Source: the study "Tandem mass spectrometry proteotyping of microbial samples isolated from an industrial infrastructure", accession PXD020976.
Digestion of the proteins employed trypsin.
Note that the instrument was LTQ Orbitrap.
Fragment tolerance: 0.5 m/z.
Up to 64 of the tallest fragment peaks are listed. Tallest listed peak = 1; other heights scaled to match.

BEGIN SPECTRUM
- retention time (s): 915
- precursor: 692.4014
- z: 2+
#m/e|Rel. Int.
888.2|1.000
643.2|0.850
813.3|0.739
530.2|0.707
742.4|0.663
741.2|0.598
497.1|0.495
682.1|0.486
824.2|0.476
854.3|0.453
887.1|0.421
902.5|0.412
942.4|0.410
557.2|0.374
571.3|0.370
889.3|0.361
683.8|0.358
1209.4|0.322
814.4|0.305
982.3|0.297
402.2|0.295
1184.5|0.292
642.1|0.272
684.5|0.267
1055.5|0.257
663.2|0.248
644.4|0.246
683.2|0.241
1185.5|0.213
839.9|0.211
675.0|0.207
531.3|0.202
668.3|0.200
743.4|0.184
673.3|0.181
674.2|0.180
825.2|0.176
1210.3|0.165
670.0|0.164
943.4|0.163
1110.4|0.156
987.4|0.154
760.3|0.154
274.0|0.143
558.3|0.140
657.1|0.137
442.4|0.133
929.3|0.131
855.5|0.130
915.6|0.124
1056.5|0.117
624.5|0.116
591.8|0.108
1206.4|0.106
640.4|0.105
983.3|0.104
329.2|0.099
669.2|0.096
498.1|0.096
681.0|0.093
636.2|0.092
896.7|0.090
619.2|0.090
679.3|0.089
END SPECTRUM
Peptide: AKELEAVIQQVR (prob. 0.99)
Modifications: none | Formula: C60H106N18O19 | Mass error: +0.1 ppm | Matched intensity: 51% | Bonds covered: 10 of 11 | Order not fixed by the main ion series: A1-K2
Ions assigned: 274.0: y2, 402.2: y3, 530.2: y4, 643.2: y5, 742.4: y6, 813.3: y7, 942.4: y8, 1055.5: y9, 1184.5: y10, 329.2: b3, 442.4: b4, 571.3: b5, 642.1: b6, 741.2: b7, 854.3: b8, 982.3: b9, 1110.4: b10, 1209.4: b11, 531.3: y4 isotope, 644.4: y5 isotope, 743.4: y6 isotope, 814.4: y7 isotope, 855.5: b8 isotope, 943.4: y8 isotope, 983.3: b9 isotope, 1056.5: y9 isotope, 1185.5: y10 isotope, 1210.3: b11 isotope